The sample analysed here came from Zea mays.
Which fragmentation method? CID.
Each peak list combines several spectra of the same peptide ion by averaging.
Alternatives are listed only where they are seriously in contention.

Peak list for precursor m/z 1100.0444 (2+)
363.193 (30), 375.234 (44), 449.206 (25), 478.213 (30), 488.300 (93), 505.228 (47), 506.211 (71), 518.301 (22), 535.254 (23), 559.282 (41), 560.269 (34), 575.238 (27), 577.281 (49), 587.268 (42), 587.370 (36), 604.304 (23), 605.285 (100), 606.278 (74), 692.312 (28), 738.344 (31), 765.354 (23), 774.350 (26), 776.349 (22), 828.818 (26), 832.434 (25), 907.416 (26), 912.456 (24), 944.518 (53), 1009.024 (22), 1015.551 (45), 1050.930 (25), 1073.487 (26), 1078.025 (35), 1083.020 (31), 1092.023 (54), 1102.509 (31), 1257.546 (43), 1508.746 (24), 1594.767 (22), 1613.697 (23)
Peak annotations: 488.300 [y4+], 587.370 [y5+], 944.518 [y8+], 1015.551 [y9+], 1594.767 [y14+], 449.206 [b4+], 506.211 [b5+], 605.285 [b6+], 692.312 [b7+], 907.416 [b9+], 587.268 [b6-H2O+], 776.349 [b8-NH3+], 606.278 [b6+ isotope]
Top hit: VN[Deamidated]YAGVSTNNYALDEVLEVK
Est. probability: 0.95
PTMs: deamidation on N2
Elemental formula: C97H151N23O35
Explained intensity: 43%
Cleavages seen: 9 of 19
Order taken from the database: V1-A4, T8-N9, N10-Y11, L13-E15, L17-K20